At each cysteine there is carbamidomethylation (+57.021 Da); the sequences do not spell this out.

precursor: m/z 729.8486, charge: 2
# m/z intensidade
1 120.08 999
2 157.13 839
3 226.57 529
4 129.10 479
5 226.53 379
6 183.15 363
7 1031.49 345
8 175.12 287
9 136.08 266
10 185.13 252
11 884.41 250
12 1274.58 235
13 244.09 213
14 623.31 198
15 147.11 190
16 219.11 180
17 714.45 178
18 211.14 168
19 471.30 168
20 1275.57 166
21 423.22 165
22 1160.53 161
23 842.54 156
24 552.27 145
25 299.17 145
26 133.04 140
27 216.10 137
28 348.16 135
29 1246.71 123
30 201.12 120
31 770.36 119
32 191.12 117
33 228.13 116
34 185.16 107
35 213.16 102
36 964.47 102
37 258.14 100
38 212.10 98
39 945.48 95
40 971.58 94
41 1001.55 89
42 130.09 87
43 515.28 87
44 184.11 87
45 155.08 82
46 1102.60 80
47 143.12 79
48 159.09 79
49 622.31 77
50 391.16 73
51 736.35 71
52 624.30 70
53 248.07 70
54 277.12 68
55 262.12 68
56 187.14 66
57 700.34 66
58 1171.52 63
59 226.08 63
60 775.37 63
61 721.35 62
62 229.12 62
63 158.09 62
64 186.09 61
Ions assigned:
* 120.08 = immonium F
* 157.13 = a2
* 129.10 = y1-H2O
* 1031.49 = y8
* 185.13 = b2
* 884.41 = y7
* 1274.58 = y10
* 623.31 = y5
* 147.11 = y1
* 423.22 = y3
* 1160.53 = y9
* 552.27 = y4
* 299.17 = b3
* 348.16 = int FAE
* 770.36 = y6
* 258.14 = y2-H2O
* 130.09 = y1-NH3
* 721.35 = precursor-NH3²⁺
Ranked matches: {"AINEFNFAEFEK": "very strong"}
Mods: none | Formula: C68H95N15O21 | Error: -0.0 ppm | Cleavages seen: 9 of 11 | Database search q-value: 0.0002 | From protein: Alpha-1,4 glucan phosphorylase (Ferpe_1806, H9UEB6) | Protein positions: 244-255 | Neutral mass: 1457.683 Da | Residues the ladder does not order: A1-I2, F10-E11

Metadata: Sample species: Fervidobacterium pennivorans DSM 9078. Recorded for this sample: strain: DSM 9078; genome: CP003260. Digestion enzyme: trypsin. Mass spectrometer used: Orbitrap Exploris 480.